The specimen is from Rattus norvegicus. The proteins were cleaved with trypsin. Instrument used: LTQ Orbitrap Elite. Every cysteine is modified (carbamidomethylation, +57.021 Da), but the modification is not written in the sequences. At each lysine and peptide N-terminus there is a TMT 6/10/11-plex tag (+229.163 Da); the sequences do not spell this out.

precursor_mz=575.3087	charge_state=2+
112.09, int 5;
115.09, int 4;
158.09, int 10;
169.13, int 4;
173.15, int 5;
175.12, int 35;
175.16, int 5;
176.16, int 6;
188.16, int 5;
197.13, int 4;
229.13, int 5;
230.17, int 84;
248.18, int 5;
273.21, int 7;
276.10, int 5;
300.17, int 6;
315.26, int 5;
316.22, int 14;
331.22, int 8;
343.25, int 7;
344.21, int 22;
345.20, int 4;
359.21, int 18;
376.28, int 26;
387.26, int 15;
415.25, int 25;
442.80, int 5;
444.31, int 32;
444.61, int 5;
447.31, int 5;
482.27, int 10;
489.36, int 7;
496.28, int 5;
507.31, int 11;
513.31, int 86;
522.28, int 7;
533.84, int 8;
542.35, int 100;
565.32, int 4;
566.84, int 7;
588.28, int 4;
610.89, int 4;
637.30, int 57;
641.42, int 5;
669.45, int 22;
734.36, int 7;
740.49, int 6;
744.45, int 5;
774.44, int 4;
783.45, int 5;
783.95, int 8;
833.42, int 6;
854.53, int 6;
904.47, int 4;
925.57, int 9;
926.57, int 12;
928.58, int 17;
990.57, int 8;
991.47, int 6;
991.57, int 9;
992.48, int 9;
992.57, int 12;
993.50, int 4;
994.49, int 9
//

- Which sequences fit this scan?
  EYDPVAAR
ID confidence: 0.99
Lower-ranked matches: -

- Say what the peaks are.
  {"175.12": "y1", "513.31": "y5", "359.21": "b1", "522.28": "b2", "637.30": "b3", "734.36": "b4", "833.42": "b5", "904.47": "b6", "158.09": "y1-NH3", "229.13": "y2-NH3", "300.17": "y3-NH3", "496.28": "y5-NH3", "331.22": "a1", "112.09": "R-NH3 immonium", "230.17": "tag ion"}

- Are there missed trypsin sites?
  Zero.